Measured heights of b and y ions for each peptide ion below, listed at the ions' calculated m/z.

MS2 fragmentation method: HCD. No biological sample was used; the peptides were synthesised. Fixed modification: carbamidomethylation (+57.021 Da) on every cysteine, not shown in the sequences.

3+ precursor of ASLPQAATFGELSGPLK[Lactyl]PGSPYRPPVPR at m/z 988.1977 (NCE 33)
1. m/z=1162.624 | ab=100 | id=y21++
2. m/z=1038.565 | ab=88 | id=y19++
3. m/z=1233.661 | ab=85 | id=y23++
4. m/z=1198.142 | ab=78 | id=y22++
5. m/z=1112.100 | ab=76 | id=y20++
6. m/z=1346.211 | ab=69 | id=b26++
7. m/z=1346.216 | ab=69 | id=y25++
8. m/z=611.838 | ab=57 | id=y11++
9. m/z=845.475 | ab=38 | id=y15++
10. m/z=888.991 | ab=38 | id=y16++
11. m/z=945.533 | ab=32 | id=y17++
12. m/z=1297.690 | ab=23 | id=y24++
13. m/z=565.346 | ab=22 | id=y5
14. m/z=1010.055 | ab=19 | id=y18++
15. m/z=272.160 | ab=17 | id=b3
16. m/z=175.119 | ab=16 | id=y1
17. m/z=816.965 | ab=16 | id=y14++
18. m/z=1199.624 | ab=16 | id=b23++
19. m/z=1222.669 | ab=11 | id=y11
20. m/z=272.172 | ab=9 | id=y2
21. m/z=491.285 | ab=9 | id=y8++
22. m/z=159.076 | ab=7 | id=b2
23. m/z=568.309 | ab=5 | id=b6
24. m/z=919.488 | ab=4 | id=b18++
25. m/z=887.462 | ab=4 | id=b9
26. m/z=563.312 | ab=4 | id=y10++

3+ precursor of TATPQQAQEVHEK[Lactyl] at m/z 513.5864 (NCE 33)
1. m/z=173.092 | ab=100 | id=b2
2. m/z=633.310 | ab=95 | id=y10++
3. m/z=912.442 | ab=48 | id=y7
4. m/z=713.346 | ab=34 | id=y5
5. m/z=1040.501 | ab=32 | id=y8
6. m/z=841.405 | ab=31 | id=y6
7. m/z=683.833 | ab=30 | id=y11++
8. m/z=274.140 | ab=20 | id=b3
9. m/z=110.071 | ab=12 | id=y1++
10. m/z=1168.559 | ab=10 | id=y9
11. m/z=584.783 | ab=8 | id=y9++
12. m/z=456.725 | ab=4 | id=y7++
13. m/z=1265.612 | ab=4 | id=y10
14. m/z=627.310 | ab=3 | id=b6
15. m/z=520.754 | ab=3 | id=y8++
16. m/z=499.251 | ab=2 | id=b5
17. m/z=826.405 | ab=2 | id=b8
18. m/z=955.448 | ab=2 | id=b9
19. m/z=357.177 | ab=1 | id=y5++
20. m/z=421.206 | ab=1 | id=y6++

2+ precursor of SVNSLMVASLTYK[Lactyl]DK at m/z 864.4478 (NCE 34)
1. m/z=1103.577 | ab=100 | id=b11
2. m/z=997.520 | ab=49 | id=y8
3. m/z=147.113 | ab=44 | id=y1
4. m/z=1227.629 | ab=35 | id=y10
5. m/z=462.256 | ab=32 | id=y3
6. m/z=187.108 | ab=32 | id=b2
7. m/z=625.319 | ab=29 | id=y4
8. m/z=926.483 | ab=29 | id=y7
9. m/z=726.367 | ab=26 | id=y5
10. m/z=1096.589 | ab=22 | id=y9
11. m/z=301.151 | ab=11 | id=b3

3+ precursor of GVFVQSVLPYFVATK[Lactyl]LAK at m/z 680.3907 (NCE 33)
1. m/z=703.435 | ab=100 | id=y6
2. m/z=802.503 | ab=69 | id=y7
3. m/z=949.572 | ab=51 | id=y8
4. m/z=304.166 | ab=40 | id=b3
5. m/z=632.398 | ab=38 | id=y5
6. m/z=1209.688 | ab=33 | id=y10
7. m/z=218.150 | ab=27 | id=y2
8. m/z=157.097 | ab=27 | id=b2
9. m/z=147.113 | ab=21 | id=y1
10. m/z=331.234 | ab=20 | id=y3
11. m/z=1090.593 | ab=14 | id=b10
12. m/z=1112.635 | ab=13 | id=y9
13. m/z=531.350 | ab=13 | id=y4

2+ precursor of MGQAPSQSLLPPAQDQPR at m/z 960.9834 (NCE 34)
1. m/z=908.458 | ab=100 | id=y8
2. m/z=1533.802 | ab=19 | id=y14
3. m/z=1021.543 | ab=14 | id=y9
4. m/z=317.128 | ab=13 | id=b3
5. m/z=1221.659 | ab=10 | id=y11
6. m/z=400.230 | ab=9 | id=y3
7. m/z=1134.627 | ab=7 | id=y10
8. m/z=175.119 | ab=6 | id=y1
9. m/z=811.406 | ab=5 | id=y7
10. m/z=388.165 | ab=5 | id=b4
11. m/z=1436.749 | ab=4 | id=y13
12. m/z=272.172 | ab=4 | id=y2
13. m/z=1349.717 | ab=4 | id=y12
14. m/z=643.316 | ab=2 | id=y5
15. m/z=900.424 | ab=2 | id=b9
16. m/z=714.353 | ab=2 | id=y6
17. m/z=515.257 | ab=1 | id=y4

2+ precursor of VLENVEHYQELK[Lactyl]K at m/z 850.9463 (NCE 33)
1. m/z=147.113 | ab=100 | id=y1
2. m/z=347.229 | ab=71 | id=y2
3. m/z=213.160 | ab=56 | id=b2
4. m/z=880.477 | ab=39 | id=y6
5. m/z=1146.579 | ab=35 | id=y8
6. m/z=1017.536 | ab=31 | id=y7
7. m/z=1241.580 | ab=28 | id=b10
8. m/z=1354.664 | ab=28 | id=b11
9. m/z=801.412 | ab=26 | id=y12++
10. m/z=456.245 | ab=24 | id=b4
11. m/z=1488.733 | ab=21 | id=y11
12. m/z=717.414 | ab=21 | id=y5
13. m/z=821.415 | ab=20 | id=b7
14. m/z=460.313 | ab=18 | id=y3
15. m/z=1359.690 | ab=17 | id=y10
16. m/z=623.327 | ab=17 | id=y9++
17. m/z=1245.647 | ab=16 | id=y9
18. m/z=342.202 | ab=15 | id=b3

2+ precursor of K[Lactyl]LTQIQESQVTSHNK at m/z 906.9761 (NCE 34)
1. m/z=314.207 | ab=100 | id=b2
2. m/z=586.294 | ab=91 | id=y5
3. m/z=415.255 | ab=90 | id=b3
4. m/z=1270.639 | ab=74 | id=y11
5. m/z=1157.555 | ab=65 | id=y10
6. m/z=900.453 | ab=59 | id=y8
7. m/z=1029.496 | ab=53 | id=y9
8. m/z=261.156 | ab=52 | id=y2
9. m/z=1499.745 | ab=52 | id=y13
10. m/z=485.247 | ab=50 | id=y4
11. m/z=398.215 | ab=42 | id=y3
12. m/z=543.314 | ab=37 | id=b4
13. m/z=656.398 | ab=28 | id=b5
14. m/z=685.363 | ab=23 | id=y6

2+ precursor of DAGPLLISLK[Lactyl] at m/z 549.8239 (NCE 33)
1. m/z=219.134 | ab=100 | id=y1
2. m/z=332.218 | ab=38 | id=y2
3. m/z=419.250 | ab=17 | id=y3
4. m/z=454.230 | ab=12 | id=b5
5. m/z=567.314 | ab=11 | id=b6
6. m/z=187.071 | ab=10 | id=b2
7. m/z=244.093 | ab=9 | id=b3
8. m/z=532.334 | ab=9 | id=y4
9. m/z=341.146 | ab=7 | id=b4
10. m/z=680.398 | ab=2 | id=b7

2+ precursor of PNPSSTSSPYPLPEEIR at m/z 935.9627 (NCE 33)
1. m/z=1113.594 | ab=100 | id=y9
2. m/z=212.103 | ab=51 | id=b2
3. m/z=853.478 | ab=49 | id=y7
4. m/z=643.341 | ab=40 | id=y5
5. m/z=1200.626 | ab=36 | id=y10
6. m/z=1287.658 | ab=28 | id=y11
7. m/z=1659.822 | ab=21 | id=y15
8. m/z=1388.706 | ab=17 | id=y12
9. m/z=1475.738 | ab=17 | id=y13
10. m/z=288.203 | ab=14 | id=y2
11. m/z=175.119 | ab=13 | id=y1
12. m/z=644.333 | ab=10 | id=y11++
13. m/z=1562.770 | ab=9 | id=y14
14. m/z=1016.541 | ab=8 | id=y8
15. m/z=417.246 | ab=6 | id=y3
16. m/z=830.415 | ab=6 | id=y15++
17. m/z=396.188 | ab=6 | id=b4
18. m/z=756.425 | ab=4 | id=y6
19. m/z=483.220 | ab=3 | id=b5
20. m/z=758.332 | ab=2 | id=b8
21. m/z=671.299 | ab=2 | id=b7
22. m/z=309.156 | ab=2 | id=b3
23. m/z=1228.584 | ab=2 | id=b12

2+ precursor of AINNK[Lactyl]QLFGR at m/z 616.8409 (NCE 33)
1. m/z=175.119 | ab=100 | id=y1
2. m/z=1048.553 | ab=96 | id=y8
3. m/z=620.352 | ab=59 | id=y5
4. m/z=232.140 | ab=51 | id=y2
5. m/z=492.293 | ab=43 | id=y4
6. m/z=820.468 | ab=40 | id=y6
7. m/z=185.128 | ab=38 | id=b2
8. m/z=934.510 | ab=37 | id=y7
9. m/z=379.209 | ab=34 | id=y3
10. m/z=299.171 | ab=12 | id=b3
11. m/z=613.330 | ab=6 | id=b5
12. m/z=410.737 | ab=5 | id=y6++